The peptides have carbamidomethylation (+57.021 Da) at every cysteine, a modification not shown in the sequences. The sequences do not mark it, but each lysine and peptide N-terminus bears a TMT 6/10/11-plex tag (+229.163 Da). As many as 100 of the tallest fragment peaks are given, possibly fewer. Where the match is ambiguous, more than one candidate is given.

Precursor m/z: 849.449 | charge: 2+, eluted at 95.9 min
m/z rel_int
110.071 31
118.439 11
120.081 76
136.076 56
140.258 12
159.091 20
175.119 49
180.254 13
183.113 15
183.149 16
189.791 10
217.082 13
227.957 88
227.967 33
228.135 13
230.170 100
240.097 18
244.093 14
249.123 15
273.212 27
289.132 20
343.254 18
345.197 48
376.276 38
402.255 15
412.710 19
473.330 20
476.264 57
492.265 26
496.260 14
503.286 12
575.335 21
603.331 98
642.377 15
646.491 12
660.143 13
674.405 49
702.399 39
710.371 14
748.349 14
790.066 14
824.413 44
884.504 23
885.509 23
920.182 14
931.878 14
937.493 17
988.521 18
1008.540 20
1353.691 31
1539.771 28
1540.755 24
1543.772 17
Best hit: DFFANLAVDAVMR
How sure: 99%
PTMs: only the fixed ones
Molecular formula: C74[13C]4H121N18[15N]O21S
Cleavages seen: 8 of 12
Protein: T-complex protein 1 subunit beta (CCT2, Q9W392)
Species: Drosophila melanogaster
Observed mass: 1696.883 Da
Stretches of unproven order: F3-A4, V8-D9, A10-M12
Peaks accounted for: 175.119 y1 +R | 476.264 y4 +AVM | 988.521 y9 | 1353.691 y12 +FFA | 345.197 b1 +D | 492.265 b2 +F | 710.371 b4 +FA | 824.413 b5 +N | 937.493 b6 +L | 1008.540 b7 +A | 289.132 y2-NH3 | 120.081 imm F | 230.170 tag ion

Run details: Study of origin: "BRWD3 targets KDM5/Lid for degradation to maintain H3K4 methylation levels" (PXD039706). Origin (species): Drosophila melanogaster. Digestion was done with trypsin. The instrument in this experiment was Orbitrap Fusion; ions were fragmented by HCD.